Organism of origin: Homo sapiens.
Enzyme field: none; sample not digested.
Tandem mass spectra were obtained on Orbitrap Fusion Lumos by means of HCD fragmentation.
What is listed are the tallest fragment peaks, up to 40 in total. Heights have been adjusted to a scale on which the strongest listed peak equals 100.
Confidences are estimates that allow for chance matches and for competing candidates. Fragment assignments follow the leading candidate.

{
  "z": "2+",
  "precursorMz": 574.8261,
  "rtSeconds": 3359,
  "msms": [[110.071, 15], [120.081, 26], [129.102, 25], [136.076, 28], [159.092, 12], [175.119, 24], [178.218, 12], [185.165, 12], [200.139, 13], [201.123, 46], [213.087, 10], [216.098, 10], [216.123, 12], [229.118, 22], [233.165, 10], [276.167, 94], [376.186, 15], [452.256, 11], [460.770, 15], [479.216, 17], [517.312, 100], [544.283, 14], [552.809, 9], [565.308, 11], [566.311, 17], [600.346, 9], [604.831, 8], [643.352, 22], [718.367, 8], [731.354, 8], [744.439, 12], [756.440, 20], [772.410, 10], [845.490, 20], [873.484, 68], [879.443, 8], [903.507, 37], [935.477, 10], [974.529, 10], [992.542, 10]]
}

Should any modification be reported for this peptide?
No modifications to list.

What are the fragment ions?
175.119 = y1 +R; 276.167 = y2 +T; 460.770 = y7²⁺; 517.312 = y8²⁺ +I; 229.118 = b2 +DI; 376.186 = b3 +F; 744.439 = b6 +LVR; 873.484 = b7 +E; 974.529 = b8 +T; 544.283 = y4-NH3; 643.352 = y5-NH3; 756.440 = y6-NH3; 903.507 = y7-NH3; 452.256 = y7-NH3²⁺; 201.123 = a2; 845.490 = a7; 566.311 = parent-NH3²⁺; 120.081 = Imm-F

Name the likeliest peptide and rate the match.
DIFLVRETR
Probability: 0.99
Close rivals: n/a